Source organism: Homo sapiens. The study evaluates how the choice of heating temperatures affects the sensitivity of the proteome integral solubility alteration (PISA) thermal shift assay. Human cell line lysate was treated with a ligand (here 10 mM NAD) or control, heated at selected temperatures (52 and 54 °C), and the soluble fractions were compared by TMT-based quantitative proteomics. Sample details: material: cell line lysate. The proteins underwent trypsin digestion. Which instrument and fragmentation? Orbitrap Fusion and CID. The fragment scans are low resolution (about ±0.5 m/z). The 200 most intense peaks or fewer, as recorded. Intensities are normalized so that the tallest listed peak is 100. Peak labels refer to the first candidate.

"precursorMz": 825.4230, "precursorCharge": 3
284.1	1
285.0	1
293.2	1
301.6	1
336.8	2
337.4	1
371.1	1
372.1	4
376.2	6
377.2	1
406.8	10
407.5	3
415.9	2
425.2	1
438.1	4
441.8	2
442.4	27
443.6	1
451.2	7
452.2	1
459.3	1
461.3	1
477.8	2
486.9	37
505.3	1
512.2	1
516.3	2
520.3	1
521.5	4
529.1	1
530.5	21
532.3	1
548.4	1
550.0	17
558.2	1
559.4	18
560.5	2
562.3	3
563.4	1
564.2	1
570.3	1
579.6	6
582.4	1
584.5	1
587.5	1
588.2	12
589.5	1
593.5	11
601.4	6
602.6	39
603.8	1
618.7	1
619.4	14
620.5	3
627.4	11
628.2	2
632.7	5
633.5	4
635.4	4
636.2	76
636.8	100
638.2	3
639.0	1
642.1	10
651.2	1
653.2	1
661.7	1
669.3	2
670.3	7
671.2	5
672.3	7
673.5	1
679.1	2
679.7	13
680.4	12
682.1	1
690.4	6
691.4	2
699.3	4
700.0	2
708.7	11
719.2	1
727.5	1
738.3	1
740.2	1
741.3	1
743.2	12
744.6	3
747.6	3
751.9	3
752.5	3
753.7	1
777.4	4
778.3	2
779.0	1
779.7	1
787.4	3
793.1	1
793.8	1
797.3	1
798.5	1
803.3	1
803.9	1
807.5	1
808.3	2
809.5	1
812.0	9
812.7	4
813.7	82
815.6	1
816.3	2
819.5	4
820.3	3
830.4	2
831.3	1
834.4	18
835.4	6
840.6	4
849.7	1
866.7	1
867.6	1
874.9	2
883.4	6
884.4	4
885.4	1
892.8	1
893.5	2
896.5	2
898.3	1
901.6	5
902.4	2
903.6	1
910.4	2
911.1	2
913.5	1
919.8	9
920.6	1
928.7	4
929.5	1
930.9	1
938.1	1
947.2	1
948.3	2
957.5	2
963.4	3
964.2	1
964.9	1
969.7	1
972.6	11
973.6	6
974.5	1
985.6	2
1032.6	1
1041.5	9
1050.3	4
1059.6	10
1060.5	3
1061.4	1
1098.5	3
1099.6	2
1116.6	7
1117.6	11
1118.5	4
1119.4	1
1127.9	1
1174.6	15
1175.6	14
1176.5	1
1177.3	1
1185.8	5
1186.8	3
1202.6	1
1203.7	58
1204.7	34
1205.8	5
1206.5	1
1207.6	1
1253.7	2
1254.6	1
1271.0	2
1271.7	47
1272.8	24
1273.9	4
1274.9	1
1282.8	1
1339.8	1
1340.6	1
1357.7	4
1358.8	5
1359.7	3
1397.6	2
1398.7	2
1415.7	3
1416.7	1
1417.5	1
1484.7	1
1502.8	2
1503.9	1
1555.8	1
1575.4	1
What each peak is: 376.2 y1 +K(tmt), 562.3 y3 +GE, 619.4 y4 +G, 690.4 y5 +A, 777.4 y6 +S, 834.4 y7 +G, 963.4 y8 +E, 1117.6 y10 +PG, 1174.6 y11 +G, 588.2 y11²⁺, 1271.7 y12 +P, 636.8 y12²⁺, 1358.8 y13 +S, 1415.7 y14 +G, 708.7 y14²⁺, 751.9 y15²⁺ +S, 787.4 y16²⁺ +A, 901.6 b9, 972.6 b10 +A, 486.9 b10²⁺, 1059.6 b11 +S, 1116.6 b12 +G, 1203.7 b13 +S, 602.6 b13²⁺, 1357.7 b15 +PG, 985.6 b23²⁺, 627.4 y12-H2O²⁺, 550.0 b12-H2O²⁺, 593.5 b13-H2O²⁺, 642.1 b14-H2O²⁺, 812.0 b18-H2O²⁺, 919.8 b21-H2O²⁺, 530.5 b4 or b11²⁺, 679.7 y13²⁺ or b15²⁺, 377.2 y1 isotope, 563.4 y3 isotope, 620.5 y4 isotope, 691.4 y5 isotope, 778.3 y6 isotope, 835.4 y7 isotope, 902.4 b9 isotope, 973.6 b10 isotope, 1060.5 b11 isotope, 1118.5 y10 isotope, 1204.7 b13 isotope, 1272.8 y12 isotope, 1359.7 y13 isotope, 1416.7 y14 isotope
Proposed peptide: (tmt)-AASAAAASAASGSPGPGEGSAGGEK(tmt) (confidence 99%)
Modifications: a TMT 6/10/11-plex tag on the N-terminus and a TMT 6/10/11-plex tag on K25 | Molecular formula: C96[13C]8H170N28[15N]2O39 | Monoisotopic mass: 2473.2451 Da | Precursor error: +0.9 ppm | Backbone bonds with an ion: 15 of 24 | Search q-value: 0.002 | Protein: Transcription intermediary factor 1-beta (TRIM28, Q13263) | Residues: 7-31 | Organism: Homo sapiens | Termini: one end was not made by the enzyme | Residues the ladder does not order: A1-A9, P16-G17